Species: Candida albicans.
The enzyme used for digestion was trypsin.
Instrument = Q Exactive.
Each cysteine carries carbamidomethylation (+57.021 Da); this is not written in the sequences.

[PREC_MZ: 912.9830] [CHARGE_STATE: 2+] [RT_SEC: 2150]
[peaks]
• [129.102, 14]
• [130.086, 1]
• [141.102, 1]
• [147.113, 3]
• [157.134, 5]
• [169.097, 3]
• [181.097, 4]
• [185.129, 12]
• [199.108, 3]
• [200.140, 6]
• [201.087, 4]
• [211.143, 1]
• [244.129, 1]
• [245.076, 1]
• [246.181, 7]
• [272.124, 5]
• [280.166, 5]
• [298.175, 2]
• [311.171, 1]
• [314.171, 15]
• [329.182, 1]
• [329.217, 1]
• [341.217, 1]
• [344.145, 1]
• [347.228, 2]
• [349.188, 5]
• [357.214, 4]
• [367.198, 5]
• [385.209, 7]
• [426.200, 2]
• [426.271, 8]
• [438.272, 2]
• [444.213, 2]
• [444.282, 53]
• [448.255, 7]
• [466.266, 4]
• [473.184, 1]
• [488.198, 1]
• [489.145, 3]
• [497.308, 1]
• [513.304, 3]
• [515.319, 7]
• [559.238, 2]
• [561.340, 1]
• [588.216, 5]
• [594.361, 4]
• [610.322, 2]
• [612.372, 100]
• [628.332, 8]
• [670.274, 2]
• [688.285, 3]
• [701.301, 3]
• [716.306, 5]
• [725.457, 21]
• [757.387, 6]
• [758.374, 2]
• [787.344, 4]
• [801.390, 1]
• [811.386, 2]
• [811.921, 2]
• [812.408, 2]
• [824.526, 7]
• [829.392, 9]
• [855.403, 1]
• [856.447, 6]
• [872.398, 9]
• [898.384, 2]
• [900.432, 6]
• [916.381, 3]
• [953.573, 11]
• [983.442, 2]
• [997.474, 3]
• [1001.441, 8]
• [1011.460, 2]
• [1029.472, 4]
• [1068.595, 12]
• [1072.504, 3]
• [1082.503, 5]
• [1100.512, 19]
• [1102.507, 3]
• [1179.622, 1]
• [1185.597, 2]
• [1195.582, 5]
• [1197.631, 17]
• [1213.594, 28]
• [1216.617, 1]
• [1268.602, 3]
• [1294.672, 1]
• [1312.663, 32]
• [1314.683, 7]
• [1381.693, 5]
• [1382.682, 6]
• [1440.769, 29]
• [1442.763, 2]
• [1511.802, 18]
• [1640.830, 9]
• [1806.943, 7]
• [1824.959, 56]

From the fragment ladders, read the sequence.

The precursor at m/z 912.9830 with charge 2+ has a neutral mass of 1823.951 Da.

Reading from the C-terminal end, the y series starts at water plus a proton (19.018):
y1 147.113: +128.095 = K
y2 246.181: +99.068 = V
y3 347.228: +101.047 = T
y4 444.282: +97.054 = P
y5 515.319: +71.037 = A
y6 612.372: +97.053 = P
y7 725.457: +113.085 = L/I
y8 824.526: +99.069 = V
y9 953.573: +129.047 = E
y10 1068.595: +115.022 = D
y11 1197.631: +129.036 = E
y12 1312.663: +115.032 = D
y13 1440.769: +128.106 = K
y14 1511.802: +71.033 = A
y15 1640.830: +129.028 = E
Gap between the last y ion and the whole peptide (MH+): 184.13 = maybe A + L/I; order not shown

Beginning at a proton (1.007), read the b ions from the N-terminus:
b2 185.129: +184.122 = maybe A + L/I; order not shown
b3 314.171: +129.042 = E
b4 385.209: +71.038 = A
b5 513.304: +128.095 = K
b6 628.332: +115.028 = D
b8 872.398: +244.066 = maybe D + E; order not shown
b9 1001.441: +129.043 = E
b10 1100.512: +99.071 = V
b11 1213.594: +113.082 = L/I
b13 1381.693: +168.099 = maybe A + P; order not shown

Combined: <gap 184.122>EAKDEDEVLPAPTVK. These steps give only the mass of each gap. Read L as L or I.

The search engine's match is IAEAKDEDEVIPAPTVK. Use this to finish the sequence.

IA accounts for the 184.122 gap (calc. 184.121).
Calculated mass 1823.952 Da; observed 1823.951 Da.

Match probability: 0.99
Interpreted peaks: 129.10 -> y1-18, 130.09 -> y1-17, 141.10 -> int(PA-28), 147.11 -> y1, 157.13 -> a2, 169.10 -> int(PA), 181.10 -> int(PT-18), 185.13 -> b2, 199.11 -> int(PT), 200.14 -> int(AK), 201.09 -> int(AE), 211.14 -> int(IP), 244.13 -> int(KD), 245.08 -> int(DE), 246.18 -> y2, 272.12 -> int(AEA), 280.17 -> int(PTV-18), 298.18 -> int(PTV), 311.17 -> int(EAK-18), 314.17 -> b3, 329.18 -> int(EAK), 329.22 -> y3-18, 344.15 -> int(DEV), 347.23 -> y3, 357.21 -> a4, 367.20 -> b4-18, 385.21 -> b4, 426.27 -> y4-18, 444.28 -> y4, 466.27 -> int(PAPTV), 488.20 -> int(KDED), 489.15 -> int(DEDE), 497.31 -> y5-18, 513.30 -> b5, 515.32 -> y5, 594.36 -> y6-18, 610.32 -> b6-18, 612.37 -> y6, 628.33 -> b6, 725.46 -> y7, 811.92 -> y15-18^2, 812.41 -> y15-17^2, 824.53 -> y8, 856.45 -> y16^2, 872.40 -> b8, 953.57 -> y9, 983.44 -> b9-18, 1001.44 -> b9, 1068.60 -> y10, 1082.50 -> b10-18, 1100.51 -> b10, 1179.62 -> y11-18, 1185.60 -> a11, 1195.58 -> b11-18, 1197.63 -> y11, 1213.59 -> b11, 1312.66 -> y12, 1381.69 -> b13, 1440.77 -> y13, 1511.80 -> y14, 1640.83 -> y15, 1824.96 -> precursor